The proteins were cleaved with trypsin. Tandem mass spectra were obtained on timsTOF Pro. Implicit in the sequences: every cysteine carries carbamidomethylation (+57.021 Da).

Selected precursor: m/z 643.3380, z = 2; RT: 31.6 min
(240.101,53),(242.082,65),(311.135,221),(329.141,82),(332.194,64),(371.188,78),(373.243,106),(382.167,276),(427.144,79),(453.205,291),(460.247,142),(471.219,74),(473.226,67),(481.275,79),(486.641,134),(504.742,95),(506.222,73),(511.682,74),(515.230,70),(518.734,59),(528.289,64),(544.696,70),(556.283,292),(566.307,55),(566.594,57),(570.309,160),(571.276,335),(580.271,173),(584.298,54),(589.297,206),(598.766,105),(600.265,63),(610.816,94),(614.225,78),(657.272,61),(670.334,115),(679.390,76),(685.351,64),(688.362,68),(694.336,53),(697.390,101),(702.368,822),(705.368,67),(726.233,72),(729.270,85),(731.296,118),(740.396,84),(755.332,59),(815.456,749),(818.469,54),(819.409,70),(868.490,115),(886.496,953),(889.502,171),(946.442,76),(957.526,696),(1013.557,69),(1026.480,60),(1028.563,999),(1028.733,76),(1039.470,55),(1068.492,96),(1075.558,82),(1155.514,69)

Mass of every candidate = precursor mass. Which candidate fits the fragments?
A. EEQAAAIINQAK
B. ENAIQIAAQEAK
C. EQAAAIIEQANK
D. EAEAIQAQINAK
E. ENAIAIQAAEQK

The answer is C. Matched b and y ions: 2 for A, 2 for B, 12 for C, 1 for D and 1 for E.

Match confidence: almost certain, 99%
Explained peaks: 240.101 -> b2-H2O, 311.135 -> b3-H2O, 329.141 -> b3, 332.194 -> y3, 371.188 -> int. IEQ, 382.167 -> b4-H2O, 453.205 -> b5-H2O, 460.247 -> y4, 471.219 -> b5, 570.309 -> y11-NH3 2+, 571.276 -> y5-H2O, 584.298 -> b6, 589.297 -> y5, 679.390 -> b7-H2O, 685.351 -> y6-NH3, 697.390 -> b7, 702.368 -> y6, 815.456 -> y7, 868.490 -> y8-H2O, 886.496 -> y8, 957.526 -> y9, 1028.563 -> y10